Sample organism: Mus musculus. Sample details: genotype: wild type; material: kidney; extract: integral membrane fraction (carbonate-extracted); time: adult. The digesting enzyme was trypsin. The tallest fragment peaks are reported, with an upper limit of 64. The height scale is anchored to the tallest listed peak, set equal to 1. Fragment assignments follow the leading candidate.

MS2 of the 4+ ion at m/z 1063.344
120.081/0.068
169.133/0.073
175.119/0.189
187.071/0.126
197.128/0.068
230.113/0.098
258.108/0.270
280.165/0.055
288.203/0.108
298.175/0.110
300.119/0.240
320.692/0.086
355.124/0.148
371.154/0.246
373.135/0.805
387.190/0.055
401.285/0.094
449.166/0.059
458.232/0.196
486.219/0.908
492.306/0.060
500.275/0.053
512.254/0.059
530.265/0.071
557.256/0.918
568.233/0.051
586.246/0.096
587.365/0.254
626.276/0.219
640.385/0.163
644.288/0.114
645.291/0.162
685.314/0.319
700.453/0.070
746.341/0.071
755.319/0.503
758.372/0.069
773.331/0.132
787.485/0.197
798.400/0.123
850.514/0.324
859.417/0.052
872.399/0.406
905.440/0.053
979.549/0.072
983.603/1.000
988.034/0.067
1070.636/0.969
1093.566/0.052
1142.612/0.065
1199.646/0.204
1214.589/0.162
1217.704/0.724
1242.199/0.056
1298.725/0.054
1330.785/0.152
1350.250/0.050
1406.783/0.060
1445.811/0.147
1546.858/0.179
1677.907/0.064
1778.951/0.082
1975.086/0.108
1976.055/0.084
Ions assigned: 175.119 [y1], 640.385 [y6], 320.692 [y6 2+], 850.514 [y8], 979.549 [y9], 1142.612 [y10], 1199.646 [y11], 1298.725 [y12], 1242.199 [y22 2+], 300.119 [b3], 371.154 [b4], 586.246 [b6], 685.314 [b7], 798.400 [b8], 568.233 [b6-H2O]
Best match: (+42.01)-ADAASQVLLGSGLTILSQPLMYVKVLIQVGYEPLPPTIGR, 0.90
Theoretical neutral mass: 4249.3436 Da; Intensity explained: 18%; Backbone bonds with an ion: 13 of 39; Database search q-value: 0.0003; Protein match: Mitochondrial carrier homolog 2 (Mtch2, Q791V5); Residues: 2-41; Organism: Mus musculus; Neutral mass: 4249.347 Da; Stretches of unproven order: A1-A3, S5-Q6, L9-Q18, P19-Q28, P33-L34, P35-G39